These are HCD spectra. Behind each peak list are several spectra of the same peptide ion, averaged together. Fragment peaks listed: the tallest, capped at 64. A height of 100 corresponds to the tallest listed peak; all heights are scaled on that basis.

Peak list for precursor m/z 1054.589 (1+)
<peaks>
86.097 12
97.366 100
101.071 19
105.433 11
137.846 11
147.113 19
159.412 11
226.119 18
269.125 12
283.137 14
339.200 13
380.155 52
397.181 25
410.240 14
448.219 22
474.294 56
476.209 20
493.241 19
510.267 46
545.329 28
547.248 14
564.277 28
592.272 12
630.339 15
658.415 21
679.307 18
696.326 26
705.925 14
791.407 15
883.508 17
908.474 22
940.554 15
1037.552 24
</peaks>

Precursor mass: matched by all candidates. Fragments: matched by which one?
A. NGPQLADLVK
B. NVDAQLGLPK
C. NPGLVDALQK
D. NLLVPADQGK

Answer: A (NGPQLADLVK).

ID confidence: 0.99
Fragment assignments: 86.097 [imm L/I], 101.071 [imm Q], 147.113 [y1], 226.119 [internal-PQ], 269.125 [b3], 283.137 [internal-GPQ], 339.200 [internal-PQL], 397.181 [b4], 410.240 [internal-PQLA], 474.294 [y4], 493.241 [b5-NH3], 510.267 [b5], 545.329 [y5], 564.277 [b6-NH3], 658.415 [y6], 679.307 [b7-NH3], 696.326 [b7], 791.407 [b8-H2O], 883.508 [y8], 908.474 [b9], 940.554 [y9], 1037.552 [p-NH3]